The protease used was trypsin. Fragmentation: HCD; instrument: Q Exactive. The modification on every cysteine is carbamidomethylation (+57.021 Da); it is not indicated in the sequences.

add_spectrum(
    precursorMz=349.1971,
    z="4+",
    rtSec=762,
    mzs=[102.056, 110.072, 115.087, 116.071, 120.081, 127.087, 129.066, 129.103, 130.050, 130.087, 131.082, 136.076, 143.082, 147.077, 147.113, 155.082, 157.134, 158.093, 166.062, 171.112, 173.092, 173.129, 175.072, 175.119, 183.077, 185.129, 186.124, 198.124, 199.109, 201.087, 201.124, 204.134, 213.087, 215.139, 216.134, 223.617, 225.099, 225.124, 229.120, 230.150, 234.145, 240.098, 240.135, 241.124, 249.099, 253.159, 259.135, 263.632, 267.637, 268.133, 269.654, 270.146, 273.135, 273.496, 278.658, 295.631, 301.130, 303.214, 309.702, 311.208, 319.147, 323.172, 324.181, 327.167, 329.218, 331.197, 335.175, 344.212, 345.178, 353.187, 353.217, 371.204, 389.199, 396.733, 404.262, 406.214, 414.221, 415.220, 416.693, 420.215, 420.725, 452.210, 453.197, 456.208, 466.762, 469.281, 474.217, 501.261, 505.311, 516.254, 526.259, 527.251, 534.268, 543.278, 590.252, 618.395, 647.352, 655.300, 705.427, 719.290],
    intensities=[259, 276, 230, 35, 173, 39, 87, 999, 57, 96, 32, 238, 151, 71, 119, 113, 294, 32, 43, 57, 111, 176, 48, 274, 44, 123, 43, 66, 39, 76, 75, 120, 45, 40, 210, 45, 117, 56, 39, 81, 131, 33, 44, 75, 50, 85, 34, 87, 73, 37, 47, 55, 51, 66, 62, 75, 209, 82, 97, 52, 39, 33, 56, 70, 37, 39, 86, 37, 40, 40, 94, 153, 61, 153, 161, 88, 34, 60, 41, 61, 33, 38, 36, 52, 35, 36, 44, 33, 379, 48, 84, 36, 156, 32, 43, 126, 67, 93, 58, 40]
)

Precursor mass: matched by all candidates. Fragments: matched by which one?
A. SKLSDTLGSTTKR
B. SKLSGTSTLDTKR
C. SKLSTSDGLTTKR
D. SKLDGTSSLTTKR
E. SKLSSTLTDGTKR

D = SKLDGTSSLTTKR. Totals of matched b and y ions: 7 for A, 5 for B, 9 for C, 13 for D and 5 for E.

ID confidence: 0.99
Annotation: {"158.093": "y1-NH3", "175.119": "y1", "198.124": "b2-H2O", "199.109": "b2-NH3", "216.134": "b2", "253.159": "y4++", "303.214": "y2", "309.702": "y5++", "311.208": "b3-H2O", "329.218": "b3", "331.197": "int. TTK", "344.212": "y6-H2O++", "345.178": "b7++", "353.217": "y6++", "396.733": "y7++", "404.262": "y3", "466.762": "y9-H2O++", "505.311": "y4", "618.395": "y5", "705.427": "y6"}